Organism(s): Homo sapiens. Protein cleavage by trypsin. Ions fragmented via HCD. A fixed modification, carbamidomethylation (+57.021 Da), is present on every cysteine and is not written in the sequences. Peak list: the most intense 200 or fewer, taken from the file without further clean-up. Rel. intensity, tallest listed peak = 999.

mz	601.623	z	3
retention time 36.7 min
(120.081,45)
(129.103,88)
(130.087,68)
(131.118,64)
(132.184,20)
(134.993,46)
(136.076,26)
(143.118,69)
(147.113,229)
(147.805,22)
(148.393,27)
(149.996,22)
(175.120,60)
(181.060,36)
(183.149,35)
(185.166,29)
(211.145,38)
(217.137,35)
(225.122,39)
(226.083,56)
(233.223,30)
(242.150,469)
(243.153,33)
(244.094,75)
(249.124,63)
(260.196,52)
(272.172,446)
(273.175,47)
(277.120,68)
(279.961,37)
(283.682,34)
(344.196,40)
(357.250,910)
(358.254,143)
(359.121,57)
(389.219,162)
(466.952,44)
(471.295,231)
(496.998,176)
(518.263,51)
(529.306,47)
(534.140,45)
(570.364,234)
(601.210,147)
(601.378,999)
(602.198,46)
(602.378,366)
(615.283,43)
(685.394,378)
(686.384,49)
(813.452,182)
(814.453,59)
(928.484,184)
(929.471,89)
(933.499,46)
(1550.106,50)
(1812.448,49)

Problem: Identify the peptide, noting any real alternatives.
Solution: IQFENNEDQDVNPLK, near certain, 99%

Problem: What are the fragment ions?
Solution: 147.11 = y1; 260.20 = y2; 357.25 = y3; 471.30 = y4; 570.36 = y5; 685.39 = y6; 813.45 = y7; 928.48 = y8; 242.15 = b2; 389.22 = b3; 518.26 = b4; 129.10 = y1-H2O; 130.09 = y1-NH3; 225.12 = b2-NH3; 615.28 = b5-NH3; 183.15 = internal-PL-CO; 211.15 = internal-PL; 226.08 = internal-EN-H2O; 244.09 = internal-EN; 249.12 = internal-FE-CO; 277.12 = internal-FE; 359.12 = internal-NED; 120.08 = F immonium; 243.15 = b2 isotope; 358.25 = y3 isotope; 814.45 = y7 isotope

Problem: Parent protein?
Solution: Elongator complex protein 1 (ELP1, O95163), residues 488 to 502.

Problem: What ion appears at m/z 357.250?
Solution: The ion y3 gives the peak at m/z 357.250; it corresponds to the last 3 residues (PLK), charge 1+.